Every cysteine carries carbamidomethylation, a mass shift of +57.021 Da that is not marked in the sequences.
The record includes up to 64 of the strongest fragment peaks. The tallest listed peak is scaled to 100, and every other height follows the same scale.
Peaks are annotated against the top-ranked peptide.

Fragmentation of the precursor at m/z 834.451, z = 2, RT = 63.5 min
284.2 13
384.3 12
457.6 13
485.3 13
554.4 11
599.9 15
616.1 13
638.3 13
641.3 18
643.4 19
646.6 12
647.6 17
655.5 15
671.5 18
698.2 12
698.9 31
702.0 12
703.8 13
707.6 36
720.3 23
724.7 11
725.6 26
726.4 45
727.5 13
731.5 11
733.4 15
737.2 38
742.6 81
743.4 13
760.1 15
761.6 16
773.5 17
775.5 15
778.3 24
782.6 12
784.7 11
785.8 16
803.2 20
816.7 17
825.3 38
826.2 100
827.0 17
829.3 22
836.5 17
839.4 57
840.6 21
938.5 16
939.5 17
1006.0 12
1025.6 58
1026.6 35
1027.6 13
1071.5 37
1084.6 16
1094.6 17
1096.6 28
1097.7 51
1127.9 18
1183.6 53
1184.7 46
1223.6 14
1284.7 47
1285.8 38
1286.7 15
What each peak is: 284.2 [y2], 655.5 [y5], 726.4 [y6], 839.4 [y7], 938.5 [y8], 1025.6 [y9], 1096.6 [y10], 1183.6 [y11], 1284.7 [y12], 742.6 [y14 2+], 384.3 [b4], 485.3 [b5], 643.4 [b7], 761.6 [b15 2+], 638.3 [y5-NH3], 825.3 [precursor-H2O 2+], 727.5 [y6 iso1], 840.6 [y7 iso1], 1026.6 [y9 iso1], 1184.7 [y11 iso1], 1285.8 [y12 iso1]
Peptide call: IAAQTSASVLAEELHK [0.99]
Elemental formula: C72H122N20O25 | Intensity explained: 44% | Bonds covered: 11 of 15 | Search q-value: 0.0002 | Protein: Kinectin (KTN1, Q86UP2) | Position in protein: 592-607 | Neutral mass: 1666.887 Da

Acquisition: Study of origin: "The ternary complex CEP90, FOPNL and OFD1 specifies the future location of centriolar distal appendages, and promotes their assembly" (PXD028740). This one is from Homo sapiens. The sample: strain: HEK293 Flp-In T-REx; material: centrosome-nucleus complexes; extract: streptavidin pull-down (BioID). For digestion, trypsin was used. Recorded with CID fragmentation (instrument: Orbitrap Fusion). The fragment scans are low resolution (about ±0.5 m/z).